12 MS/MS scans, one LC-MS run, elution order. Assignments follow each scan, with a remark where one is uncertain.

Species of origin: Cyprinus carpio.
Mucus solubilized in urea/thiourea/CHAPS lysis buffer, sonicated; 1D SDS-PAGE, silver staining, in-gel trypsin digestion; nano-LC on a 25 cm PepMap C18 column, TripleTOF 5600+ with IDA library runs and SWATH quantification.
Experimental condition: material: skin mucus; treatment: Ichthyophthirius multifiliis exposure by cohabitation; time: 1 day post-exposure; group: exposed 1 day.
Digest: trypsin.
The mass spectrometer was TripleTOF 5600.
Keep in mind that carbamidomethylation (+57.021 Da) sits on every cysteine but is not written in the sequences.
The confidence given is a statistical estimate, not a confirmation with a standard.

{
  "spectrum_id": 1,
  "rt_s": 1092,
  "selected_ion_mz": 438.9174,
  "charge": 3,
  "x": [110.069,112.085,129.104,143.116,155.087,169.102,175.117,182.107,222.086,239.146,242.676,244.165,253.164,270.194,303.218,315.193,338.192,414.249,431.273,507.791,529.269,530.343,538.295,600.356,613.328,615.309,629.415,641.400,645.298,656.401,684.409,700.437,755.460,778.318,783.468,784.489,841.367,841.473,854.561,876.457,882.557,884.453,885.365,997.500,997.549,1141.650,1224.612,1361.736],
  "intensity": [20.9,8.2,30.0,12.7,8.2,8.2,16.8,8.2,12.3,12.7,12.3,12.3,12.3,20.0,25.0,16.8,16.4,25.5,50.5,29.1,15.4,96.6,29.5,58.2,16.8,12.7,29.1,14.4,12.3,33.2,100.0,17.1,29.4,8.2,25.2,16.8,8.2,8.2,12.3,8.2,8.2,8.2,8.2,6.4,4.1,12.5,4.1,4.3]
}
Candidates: not identified
Measured neutral mass: 1313.730 Da

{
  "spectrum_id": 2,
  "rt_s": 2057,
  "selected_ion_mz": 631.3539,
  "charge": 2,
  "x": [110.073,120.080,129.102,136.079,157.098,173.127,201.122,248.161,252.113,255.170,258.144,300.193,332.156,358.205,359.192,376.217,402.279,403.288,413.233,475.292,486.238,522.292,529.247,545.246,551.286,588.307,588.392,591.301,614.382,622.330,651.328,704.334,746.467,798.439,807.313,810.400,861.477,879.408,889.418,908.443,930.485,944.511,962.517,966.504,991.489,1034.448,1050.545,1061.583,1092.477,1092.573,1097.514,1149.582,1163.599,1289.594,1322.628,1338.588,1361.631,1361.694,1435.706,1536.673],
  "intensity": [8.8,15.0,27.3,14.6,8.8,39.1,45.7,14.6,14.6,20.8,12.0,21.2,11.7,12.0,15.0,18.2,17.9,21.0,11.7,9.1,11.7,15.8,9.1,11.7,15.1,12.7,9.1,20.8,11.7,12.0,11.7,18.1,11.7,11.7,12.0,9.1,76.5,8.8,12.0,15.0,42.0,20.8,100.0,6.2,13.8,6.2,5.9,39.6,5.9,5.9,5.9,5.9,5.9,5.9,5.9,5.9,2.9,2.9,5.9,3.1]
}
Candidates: unknown
Measured neutral mass: 1260.693 Da

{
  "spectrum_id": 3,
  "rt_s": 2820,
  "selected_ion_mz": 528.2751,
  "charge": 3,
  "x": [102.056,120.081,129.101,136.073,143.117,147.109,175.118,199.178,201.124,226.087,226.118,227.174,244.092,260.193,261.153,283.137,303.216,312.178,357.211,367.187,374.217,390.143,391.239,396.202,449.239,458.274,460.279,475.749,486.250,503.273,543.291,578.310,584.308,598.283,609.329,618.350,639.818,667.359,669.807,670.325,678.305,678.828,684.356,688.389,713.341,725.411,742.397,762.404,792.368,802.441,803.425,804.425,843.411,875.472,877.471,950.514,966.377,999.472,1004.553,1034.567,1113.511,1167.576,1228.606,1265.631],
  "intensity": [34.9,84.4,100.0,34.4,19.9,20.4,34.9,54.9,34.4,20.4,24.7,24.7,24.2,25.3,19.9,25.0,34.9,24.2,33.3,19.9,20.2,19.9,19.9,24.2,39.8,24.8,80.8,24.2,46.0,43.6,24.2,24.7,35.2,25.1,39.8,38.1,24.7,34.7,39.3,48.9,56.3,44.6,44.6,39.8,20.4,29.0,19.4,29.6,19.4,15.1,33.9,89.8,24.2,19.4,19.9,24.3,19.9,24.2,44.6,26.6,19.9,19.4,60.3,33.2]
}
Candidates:
1. SQSLYSLADSLDKR [0.80]
2. another sequence or form [0.20]
Measured neutral mass: 1581.803 Da
Fragment annotation:
y7 804.425
y12^2 684.356
y9 1004.553
y5 618.350
y10^2 584.308
y1 175.118
y2 303.216
immonium Y 136.073

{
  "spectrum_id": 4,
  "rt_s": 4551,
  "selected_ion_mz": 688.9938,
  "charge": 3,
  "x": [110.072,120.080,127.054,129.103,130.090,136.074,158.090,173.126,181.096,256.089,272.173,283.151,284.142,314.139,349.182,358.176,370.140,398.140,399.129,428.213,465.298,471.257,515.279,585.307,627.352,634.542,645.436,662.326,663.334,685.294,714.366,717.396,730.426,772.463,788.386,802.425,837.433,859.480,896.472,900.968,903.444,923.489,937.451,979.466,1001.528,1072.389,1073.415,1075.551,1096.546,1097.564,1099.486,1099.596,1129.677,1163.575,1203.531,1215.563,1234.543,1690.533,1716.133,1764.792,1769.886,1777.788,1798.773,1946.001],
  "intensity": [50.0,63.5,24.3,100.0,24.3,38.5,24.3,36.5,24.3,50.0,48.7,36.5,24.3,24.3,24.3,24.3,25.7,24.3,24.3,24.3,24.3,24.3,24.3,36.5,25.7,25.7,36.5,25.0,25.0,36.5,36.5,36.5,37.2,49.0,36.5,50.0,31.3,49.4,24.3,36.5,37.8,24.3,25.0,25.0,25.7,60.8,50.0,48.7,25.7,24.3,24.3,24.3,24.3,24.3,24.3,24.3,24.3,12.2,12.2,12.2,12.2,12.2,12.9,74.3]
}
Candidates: no confident match
Measured neutral mass: 2063.960 Da

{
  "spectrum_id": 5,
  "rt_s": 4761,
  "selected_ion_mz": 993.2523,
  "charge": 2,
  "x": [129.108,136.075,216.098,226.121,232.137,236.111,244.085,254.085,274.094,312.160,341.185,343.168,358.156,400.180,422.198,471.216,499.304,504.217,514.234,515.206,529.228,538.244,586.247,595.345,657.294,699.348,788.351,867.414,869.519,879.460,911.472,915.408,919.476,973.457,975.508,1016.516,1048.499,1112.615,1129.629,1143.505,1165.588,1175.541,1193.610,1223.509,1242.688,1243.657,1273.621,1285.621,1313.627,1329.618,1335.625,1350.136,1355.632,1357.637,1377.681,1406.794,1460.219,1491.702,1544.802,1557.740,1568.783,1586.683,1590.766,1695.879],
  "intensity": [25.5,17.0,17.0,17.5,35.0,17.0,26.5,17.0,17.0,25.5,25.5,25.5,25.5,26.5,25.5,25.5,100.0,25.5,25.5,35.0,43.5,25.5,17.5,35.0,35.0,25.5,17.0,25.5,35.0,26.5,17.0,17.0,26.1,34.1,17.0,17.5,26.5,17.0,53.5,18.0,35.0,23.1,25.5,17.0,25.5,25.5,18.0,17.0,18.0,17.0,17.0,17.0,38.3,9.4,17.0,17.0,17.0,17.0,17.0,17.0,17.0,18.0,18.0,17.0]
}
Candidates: no confident match
Measured neutral mass: 1984.490 Da

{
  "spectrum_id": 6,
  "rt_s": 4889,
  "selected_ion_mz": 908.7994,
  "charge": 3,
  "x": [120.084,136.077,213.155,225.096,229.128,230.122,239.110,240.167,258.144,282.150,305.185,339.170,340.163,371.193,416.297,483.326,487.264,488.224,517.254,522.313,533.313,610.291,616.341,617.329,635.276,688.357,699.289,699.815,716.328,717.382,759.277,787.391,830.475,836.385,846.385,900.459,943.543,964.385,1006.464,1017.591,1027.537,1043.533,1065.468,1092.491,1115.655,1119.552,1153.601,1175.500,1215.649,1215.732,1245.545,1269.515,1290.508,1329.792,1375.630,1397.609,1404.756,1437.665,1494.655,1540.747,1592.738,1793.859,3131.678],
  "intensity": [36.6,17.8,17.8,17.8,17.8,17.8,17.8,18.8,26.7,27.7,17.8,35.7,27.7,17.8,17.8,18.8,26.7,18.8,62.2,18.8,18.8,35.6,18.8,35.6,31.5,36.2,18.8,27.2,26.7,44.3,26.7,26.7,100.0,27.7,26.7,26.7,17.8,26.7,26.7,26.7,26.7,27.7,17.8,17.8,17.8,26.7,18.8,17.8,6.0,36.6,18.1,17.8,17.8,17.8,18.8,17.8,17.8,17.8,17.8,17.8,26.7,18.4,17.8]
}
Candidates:
1. IGNNLENNGNNNELVATILTVPDGTK [0.90]
PTMs: none
Intensity explained: 21%
Bonds covered: 8 of 25
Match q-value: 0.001
Organism: Cyprinus carpio
Measured neutral mass: 2723.376 Da
Fragment annotation:
y8 830.475
y5 517.254
y7 717.382
b15-NH3 1592.738
y6 616.341
y3 305.185
y9 943.543
y11 1115.655
b13 1397.609

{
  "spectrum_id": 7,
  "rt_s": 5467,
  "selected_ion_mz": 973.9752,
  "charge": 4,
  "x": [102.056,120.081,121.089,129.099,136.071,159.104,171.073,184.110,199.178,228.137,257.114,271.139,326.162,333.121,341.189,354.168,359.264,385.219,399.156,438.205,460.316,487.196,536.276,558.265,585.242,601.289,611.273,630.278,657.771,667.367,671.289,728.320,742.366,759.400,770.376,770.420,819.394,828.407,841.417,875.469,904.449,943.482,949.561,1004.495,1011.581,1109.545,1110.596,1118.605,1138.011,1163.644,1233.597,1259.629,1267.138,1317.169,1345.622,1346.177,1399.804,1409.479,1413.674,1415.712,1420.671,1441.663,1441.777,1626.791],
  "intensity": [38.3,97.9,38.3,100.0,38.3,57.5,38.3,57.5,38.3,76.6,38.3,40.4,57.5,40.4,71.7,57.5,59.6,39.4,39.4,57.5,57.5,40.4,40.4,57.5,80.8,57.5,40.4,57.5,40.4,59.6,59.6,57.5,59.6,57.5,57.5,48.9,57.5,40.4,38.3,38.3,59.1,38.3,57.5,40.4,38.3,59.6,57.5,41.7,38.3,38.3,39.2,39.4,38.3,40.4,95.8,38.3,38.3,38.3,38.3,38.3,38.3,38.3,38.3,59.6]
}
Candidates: none found
Measured neutral mass: 3891.872 Da

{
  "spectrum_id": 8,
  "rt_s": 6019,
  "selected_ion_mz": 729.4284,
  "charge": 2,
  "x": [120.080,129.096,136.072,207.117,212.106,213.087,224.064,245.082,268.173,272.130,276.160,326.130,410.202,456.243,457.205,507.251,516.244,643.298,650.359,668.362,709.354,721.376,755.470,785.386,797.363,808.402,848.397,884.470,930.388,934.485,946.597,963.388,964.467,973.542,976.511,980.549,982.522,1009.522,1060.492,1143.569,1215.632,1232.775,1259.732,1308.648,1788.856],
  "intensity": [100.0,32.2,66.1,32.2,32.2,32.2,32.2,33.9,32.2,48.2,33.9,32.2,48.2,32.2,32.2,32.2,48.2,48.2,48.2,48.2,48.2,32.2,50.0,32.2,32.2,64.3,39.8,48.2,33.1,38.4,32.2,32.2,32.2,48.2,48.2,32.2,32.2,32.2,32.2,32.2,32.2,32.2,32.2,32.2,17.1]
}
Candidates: no peptide assigned
Measured neutral mass: 1456.842 Da

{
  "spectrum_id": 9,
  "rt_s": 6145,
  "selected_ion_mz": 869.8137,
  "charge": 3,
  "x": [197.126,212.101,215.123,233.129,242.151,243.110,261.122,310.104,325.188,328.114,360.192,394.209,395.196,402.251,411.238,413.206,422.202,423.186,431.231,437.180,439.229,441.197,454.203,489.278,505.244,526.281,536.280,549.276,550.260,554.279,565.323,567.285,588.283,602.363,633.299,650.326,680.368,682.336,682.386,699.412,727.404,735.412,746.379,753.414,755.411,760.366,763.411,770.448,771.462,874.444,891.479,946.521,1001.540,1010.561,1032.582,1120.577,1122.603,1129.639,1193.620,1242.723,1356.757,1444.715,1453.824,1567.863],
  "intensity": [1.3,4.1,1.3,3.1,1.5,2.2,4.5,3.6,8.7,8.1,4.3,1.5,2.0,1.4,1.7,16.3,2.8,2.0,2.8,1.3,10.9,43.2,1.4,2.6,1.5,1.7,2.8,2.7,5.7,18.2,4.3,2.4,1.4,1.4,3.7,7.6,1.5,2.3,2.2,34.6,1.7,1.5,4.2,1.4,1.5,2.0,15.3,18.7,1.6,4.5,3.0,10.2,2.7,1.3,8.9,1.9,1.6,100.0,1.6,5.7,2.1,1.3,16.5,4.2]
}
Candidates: unidentified
Measured neutral mass: 2606.419 Da

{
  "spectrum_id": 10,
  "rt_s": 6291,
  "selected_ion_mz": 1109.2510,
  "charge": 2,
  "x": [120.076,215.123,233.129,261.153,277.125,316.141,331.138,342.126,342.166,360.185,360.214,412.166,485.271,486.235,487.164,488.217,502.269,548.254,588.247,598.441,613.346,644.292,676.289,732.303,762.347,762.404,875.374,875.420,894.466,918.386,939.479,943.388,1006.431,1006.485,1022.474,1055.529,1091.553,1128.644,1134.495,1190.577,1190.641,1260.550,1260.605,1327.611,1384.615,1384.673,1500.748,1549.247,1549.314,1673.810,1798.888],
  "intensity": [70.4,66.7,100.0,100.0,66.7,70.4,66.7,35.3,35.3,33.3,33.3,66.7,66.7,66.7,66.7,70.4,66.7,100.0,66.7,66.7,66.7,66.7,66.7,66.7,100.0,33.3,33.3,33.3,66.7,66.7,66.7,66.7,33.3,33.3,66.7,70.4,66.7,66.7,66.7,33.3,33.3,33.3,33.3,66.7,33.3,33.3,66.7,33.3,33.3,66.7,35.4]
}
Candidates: unknown
Measured neutral mass: 2216.487 Da

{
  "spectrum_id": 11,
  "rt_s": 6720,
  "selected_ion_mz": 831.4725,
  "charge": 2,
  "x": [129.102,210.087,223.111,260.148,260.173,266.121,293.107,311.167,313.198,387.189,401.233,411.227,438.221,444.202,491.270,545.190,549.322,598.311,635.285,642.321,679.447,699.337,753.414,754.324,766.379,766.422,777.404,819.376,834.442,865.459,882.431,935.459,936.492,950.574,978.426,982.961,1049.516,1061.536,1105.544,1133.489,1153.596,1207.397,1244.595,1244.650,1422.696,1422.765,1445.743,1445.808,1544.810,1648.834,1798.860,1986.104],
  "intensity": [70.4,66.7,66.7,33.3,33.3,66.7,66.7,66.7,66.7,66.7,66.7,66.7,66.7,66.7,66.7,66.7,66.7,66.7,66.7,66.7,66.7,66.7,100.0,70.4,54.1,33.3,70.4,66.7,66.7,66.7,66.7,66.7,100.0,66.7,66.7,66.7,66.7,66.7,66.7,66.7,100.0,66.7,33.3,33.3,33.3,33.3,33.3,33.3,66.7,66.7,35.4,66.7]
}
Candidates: not identified
Measured neutral mass: 1660.930 Da

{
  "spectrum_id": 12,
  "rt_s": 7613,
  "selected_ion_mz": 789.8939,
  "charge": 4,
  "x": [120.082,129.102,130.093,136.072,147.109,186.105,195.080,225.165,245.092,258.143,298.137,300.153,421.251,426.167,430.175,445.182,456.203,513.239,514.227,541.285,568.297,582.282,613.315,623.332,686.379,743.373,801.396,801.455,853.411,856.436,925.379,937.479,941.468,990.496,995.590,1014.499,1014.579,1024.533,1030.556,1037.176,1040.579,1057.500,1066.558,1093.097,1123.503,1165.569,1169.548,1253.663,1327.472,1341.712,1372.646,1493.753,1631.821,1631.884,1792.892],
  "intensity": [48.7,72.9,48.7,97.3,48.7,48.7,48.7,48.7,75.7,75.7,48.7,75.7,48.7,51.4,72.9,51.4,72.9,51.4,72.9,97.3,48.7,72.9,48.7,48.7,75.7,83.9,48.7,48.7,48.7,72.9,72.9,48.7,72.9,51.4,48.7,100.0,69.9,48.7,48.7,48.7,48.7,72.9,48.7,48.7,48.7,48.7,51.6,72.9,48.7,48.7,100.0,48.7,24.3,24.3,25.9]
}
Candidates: unknown
Measured neutral mass: 3155.546 Da